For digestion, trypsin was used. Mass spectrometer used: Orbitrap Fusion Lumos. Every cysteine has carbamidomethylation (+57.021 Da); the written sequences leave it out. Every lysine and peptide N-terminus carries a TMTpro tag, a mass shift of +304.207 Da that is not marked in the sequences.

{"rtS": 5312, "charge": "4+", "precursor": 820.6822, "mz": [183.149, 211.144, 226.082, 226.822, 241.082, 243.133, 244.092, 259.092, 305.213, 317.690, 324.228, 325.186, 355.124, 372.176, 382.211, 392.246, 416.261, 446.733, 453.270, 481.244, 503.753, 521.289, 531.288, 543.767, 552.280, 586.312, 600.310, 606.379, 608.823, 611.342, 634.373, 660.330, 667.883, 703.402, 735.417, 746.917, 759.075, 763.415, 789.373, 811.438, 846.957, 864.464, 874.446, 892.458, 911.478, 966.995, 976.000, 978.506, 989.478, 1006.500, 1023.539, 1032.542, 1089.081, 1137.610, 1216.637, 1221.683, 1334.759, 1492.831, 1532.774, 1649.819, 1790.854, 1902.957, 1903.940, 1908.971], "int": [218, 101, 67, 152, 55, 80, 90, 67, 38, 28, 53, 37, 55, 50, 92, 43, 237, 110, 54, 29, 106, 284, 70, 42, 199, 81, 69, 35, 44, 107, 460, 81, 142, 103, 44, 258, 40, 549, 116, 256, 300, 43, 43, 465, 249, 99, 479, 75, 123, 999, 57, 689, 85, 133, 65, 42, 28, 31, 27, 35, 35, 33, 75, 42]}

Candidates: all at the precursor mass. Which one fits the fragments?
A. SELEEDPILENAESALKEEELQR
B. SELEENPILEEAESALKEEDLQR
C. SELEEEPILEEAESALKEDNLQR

Select B (SELEENPILEEAESALKEEDLQR). Per candidate, the matched b and y ions number 6 for A, 25 for B and 6 for C.

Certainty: almost certain
Fragment assignments: [(183.149, "int(PI-CO)"), (211.144, "int(PI)"), (226.082, "int(EN-H2O)"), (241.082, "int(EE-H2O)"), (243.133, "int(EL)"), (244.092, "int(EN)"), (259.092, "int(EE)"), (305.213, "cleaved tag"), (324.228, "int(PIL)"), (325.186, "int(NPI)"), (372.176, "int(ELE)"), (392.246, "b1"), (416.261, "y3"), (453.270, "int(PILE)"), (521.289, "b2"), (531.288, "y4"), (606.379, "a3"), (611.342, "y7(2+)"), (634.373, "b3"), (660.330, "y5"), (667.883, "y8(2+)"), (703.402, "y9(2+)"), (735.417, "a4"), (746.917, "y10(2+)"), (763.415, "b4"), (789.373, "y6"), (811.438, "y11(2+)"), (846.957, "y12(2+)"), (864.464, "a5"), (874.446, "b5-H2O"), (892.458, "b5"), (911.478, "y13(2+)"), (966.995, "y14-H2O(2+)"), (976.000, "y14(2+)"), (978.506, "a6"), (989.478, "b6-NH3"), (1006.500, "b6"), (1023.539, "y15-H2O(2+)"), (1032.542, "y15(2+)"), (1089.081, "y16(2+)"), (1137.610, "y17(2+)"), (1216.637, "b8"), (1221.683, "y7"), (1334.759, "y8"), (1492.831, "y10")]